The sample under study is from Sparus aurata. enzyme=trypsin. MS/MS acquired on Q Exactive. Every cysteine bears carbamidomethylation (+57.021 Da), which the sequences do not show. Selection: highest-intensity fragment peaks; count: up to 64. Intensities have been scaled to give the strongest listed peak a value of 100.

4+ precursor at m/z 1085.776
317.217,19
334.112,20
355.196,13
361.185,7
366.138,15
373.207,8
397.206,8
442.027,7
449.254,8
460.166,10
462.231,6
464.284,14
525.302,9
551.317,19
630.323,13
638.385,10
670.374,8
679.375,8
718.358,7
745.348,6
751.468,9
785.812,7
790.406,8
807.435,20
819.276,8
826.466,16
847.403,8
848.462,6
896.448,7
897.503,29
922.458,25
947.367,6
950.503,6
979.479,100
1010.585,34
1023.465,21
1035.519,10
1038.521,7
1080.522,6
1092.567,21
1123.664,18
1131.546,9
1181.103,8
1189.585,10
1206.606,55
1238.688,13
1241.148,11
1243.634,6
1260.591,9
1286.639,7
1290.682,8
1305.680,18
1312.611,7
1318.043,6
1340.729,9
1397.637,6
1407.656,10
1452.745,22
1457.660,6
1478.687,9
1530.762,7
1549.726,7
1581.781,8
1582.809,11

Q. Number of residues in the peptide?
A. The peptide is 39 residues long.

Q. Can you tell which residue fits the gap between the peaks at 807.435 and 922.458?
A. The gap is 115.023, which matches aspartate (D), residue mass 115.027.

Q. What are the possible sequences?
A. TASIKPEVALLDTQDMENISEDDGWEFVNLGDQQSFGIK [0.90]

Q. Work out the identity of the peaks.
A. 317.217 [y3] | 464.284 [y4] | 551.317 [y5] | 679.375 [y6] | 807.435 [y7] | 922.458 [y8] | 979.479 [y9] | 1092.567 [y10] | 1206.606 [y11] | 1305.680 [y12] | 1452.745 [y13] | 1581.781 [y14] | 373.207 [b4] | 826.466 [b8] | 897.503 [b9] | 449.254 [b9^2] | 1010.585 [b10] | 1123.664 [b11] | 1238.688 [b12] | 670.374 [b13^2] | 1582.809 [b15] | 1035.519 [b19^2] | 790.406 [y7-NH3] | 1189.585 [y11-NH3] | 718.358 [y13-NH3^2] | 355.196 [b4-H2O] | 361.185 [int. FVN] | 397.206 [int. PEVA] | 460.166 [int. DTQD]

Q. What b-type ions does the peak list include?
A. b4, b8, b9, b10, b11, b12, b13, b15 and b19.

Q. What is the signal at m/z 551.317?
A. The signal at m/z 551.317 corresponds to y5, namely the last 5 residues (SFGIK), charge 1+.

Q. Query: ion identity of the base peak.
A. m/z 979.479 is identified as y9, representing the last 9 residues (GDQQSFGIK), charge 1+.